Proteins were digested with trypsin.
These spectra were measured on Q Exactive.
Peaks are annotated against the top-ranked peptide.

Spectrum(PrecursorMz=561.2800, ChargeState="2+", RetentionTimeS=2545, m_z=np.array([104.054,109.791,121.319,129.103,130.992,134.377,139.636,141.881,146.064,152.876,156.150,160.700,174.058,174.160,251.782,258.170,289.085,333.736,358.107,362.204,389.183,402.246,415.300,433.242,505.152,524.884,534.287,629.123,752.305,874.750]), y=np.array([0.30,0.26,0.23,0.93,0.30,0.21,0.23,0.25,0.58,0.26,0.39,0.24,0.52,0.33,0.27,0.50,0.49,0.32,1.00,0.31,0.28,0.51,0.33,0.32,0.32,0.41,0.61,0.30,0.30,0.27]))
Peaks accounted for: 358.11 = b3-H2O; 129.10 = y1-H2O; 534.29 = y5; 146.06 = a1; 174.06 = b1; 289.09 = b2; 433.24 = y4; 362.20 = y3; 104.05 = immonium M
Best match: [+42.0106]-MDSLVTANTK - probable
Modified residues: acetylation on the N-terminus | Bond coverage: 5 of 9 | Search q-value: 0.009 | Observed mass: 1120.545 Da | Stretches of unproven order: S3-V5, N8-K10